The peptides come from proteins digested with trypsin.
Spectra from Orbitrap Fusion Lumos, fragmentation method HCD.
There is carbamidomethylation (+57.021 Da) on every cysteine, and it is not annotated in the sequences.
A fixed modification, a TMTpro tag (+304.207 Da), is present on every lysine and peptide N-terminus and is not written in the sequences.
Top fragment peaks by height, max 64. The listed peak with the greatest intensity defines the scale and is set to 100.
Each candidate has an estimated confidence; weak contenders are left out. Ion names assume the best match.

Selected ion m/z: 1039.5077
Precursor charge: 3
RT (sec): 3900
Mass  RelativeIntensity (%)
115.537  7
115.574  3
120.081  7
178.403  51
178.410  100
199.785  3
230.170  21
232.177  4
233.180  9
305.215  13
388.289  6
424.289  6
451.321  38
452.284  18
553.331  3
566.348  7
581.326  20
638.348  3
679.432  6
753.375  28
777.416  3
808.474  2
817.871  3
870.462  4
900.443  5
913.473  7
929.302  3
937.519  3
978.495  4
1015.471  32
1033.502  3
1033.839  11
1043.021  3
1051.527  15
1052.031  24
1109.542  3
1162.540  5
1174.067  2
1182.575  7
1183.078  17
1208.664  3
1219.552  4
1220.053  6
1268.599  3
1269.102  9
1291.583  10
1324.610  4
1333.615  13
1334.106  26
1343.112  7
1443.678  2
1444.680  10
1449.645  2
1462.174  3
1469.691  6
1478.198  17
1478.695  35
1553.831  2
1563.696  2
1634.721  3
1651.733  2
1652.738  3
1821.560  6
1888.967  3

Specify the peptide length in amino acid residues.
Residues: 21.

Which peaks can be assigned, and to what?
immonium F 120.081
tag ion 305.215
a1 424.289
y1 451.321
b1 452.284
a2 553.331
y2 566.348
b2 581.326
b3 638.348
y3 679.432
b4 753.375
y10^2 777.416
y4 808.474
b5 900.443
y13^2 913.473
y5 937.519
b6 1015.471
parent-18^3 1033.502
parent-17^3 1033.839
y15-17^2 1043.021
y15^2 1051.527
y15^2 isotope 1052.031
b7 1162.540
y17-17^2 1174.067
y17^2 1182.575
y17^2 isotope 1183.078
b18^2 1219.552
b18^2 isotope 1220.053
y19^2 1268.599
y19^2 isotope 1269.102
b8 1291.583
b20-18^2 1324.610
b20^2 1333.615
b20^2 isotope 1334.106
b10 1449.645
y10 1553.831
b11 1563.696
b12 1634.721

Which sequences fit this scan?
* FEGDFDFESANAQFNREELDK: confident

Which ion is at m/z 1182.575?
Ion y17^2 is the peak at m/z 1182.575: the last 17 residues (FDFESANAQFNREELDK), charge 2+.